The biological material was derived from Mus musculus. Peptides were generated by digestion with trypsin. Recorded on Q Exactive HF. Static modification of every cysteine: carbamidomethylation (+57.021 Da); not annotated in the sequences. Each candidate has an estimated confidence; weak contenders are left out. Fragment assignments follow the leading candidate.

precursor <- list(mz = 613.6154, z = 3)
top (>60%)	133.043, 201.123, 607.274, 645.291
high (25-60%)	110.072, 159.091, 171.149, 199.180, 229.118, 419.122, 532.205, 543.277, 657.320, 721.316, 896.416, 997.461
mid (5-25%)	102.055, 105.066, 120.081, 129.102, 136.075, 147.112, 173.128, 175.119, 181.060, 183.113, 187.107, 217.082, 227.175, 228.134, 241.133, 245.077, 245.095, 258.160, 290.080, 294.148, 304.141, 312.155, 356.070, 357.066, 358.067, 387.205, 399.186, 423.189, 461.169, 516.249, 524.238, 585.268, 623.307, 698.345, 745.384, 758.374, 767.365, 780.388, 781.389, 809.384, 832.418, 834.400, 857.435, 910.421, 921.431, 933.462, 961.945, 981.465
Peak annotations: y1 +K at 147.112 | y5 at 607.274 | y5++ at 304.141 | y6 +N at 721.316 | y7 +L at 834.400 | y8 +S at 921.431 | b2 +LL at 227.175 | b3 +C at 387.205 | b4 +E at 516.249 | b5 +E at 645.291 | b6 +L at 758.374 | y1-H2O at 129.102 | y5-CH4SO at 543.277 | y6-CH4SO at 657.320 | y8-CH4SO at 857.435 | a2 at 199.180 | internal CEE at 419.122 | internal PM(ox)TD at 461.169 | internal LCEE at 532.205 | imm. E at 102.055 | imm. C(cam) at 133.043
Best match: LLCEELCSLNPM(ox)TDK
Estimated confidence: near certain
PTMs: oxidation on M12
Calculated mass: 1837.8260 Da
Precursor error: -0.9 ppm
Share of listed intensity explained: 44%
From protein: DIS3-like exonuclease 2 (Dis3l2, Q8CI75)
Precursor neutral mass: 1837.824 Da
Order not shown by the fragments: P11-D14